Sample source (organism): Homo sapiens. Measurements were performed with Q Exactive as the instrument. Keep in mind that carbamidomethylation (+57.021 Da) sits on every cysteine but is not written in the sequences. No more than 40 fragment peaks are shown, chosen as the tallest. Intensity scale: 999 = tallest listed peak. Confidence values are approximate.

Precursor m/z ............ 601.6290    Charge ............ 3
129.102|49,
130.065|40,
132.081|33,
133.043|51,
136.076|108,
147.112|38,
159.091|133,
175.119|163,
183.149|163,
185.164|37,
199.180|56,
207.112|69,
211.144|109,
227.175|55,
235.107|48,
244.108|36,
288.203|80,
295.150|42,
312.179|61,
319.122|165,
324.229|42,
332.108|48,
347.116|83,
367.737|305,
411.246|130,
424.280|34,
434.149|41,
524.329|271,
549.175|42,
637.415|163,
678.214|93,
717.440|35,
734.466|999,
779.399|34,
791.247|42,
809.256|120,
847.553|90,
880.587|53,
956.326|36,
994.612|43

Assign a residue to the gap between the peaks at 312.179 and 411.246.
Observed 99.067, residue mass 99.068, matched to valine (V).

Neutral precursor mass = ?
1801.865 Da; that is (m/z − 1.00728) times 3.

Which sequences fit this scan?
CWSDEMFLPLLVHR
Assignment confidence: 0.99
Other candidates: none

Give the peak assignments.
133.043 = a1+ | 159.091 = W immonium | 175.119 = y1+ | 183.149 = int LP-CO | 199.180 = int LL-CO | 211.144 = int LP | 227.175 = int LL | 295.150 = y2-NH3+ | 312.179 = y2+ | 319.122 = a2+ | 324.229 = int LPL | 332.108 = int SDE | 347.116 = b2+ | 367.737 = y6++ | 411.246 = y3+ | 424.280 = y7++ | 434.149 = b3+ | 524.329 = y4+ | 549.175 = b4+ | 637.415 = y5+ | 678.214 = b5+ | 717.440 = y6-NH3+ | 734.466 = y6+ | 791.247 = b6-H2O+ | 809.256 = b6+ | 847.553 = y7+ | 956.326 = b7+ | 994.612 = y8+

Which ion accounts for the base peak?
The m/z 734.466 peak is y6+, meaning the last 6 residues (PLLVHR), charge 1+.

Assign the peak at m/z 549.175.
That's b4+ at m/z 549.175, in other words the first 4 residues (CWSD), charge 1+.

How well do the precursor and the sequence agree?
A theoretical m/z of 601.6287 puts the error at +0.4 ppm.

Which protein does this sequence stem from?
Conserved oligomeric Golgi complex subunit 2 (COG2, Q14746), residues 429 to 442.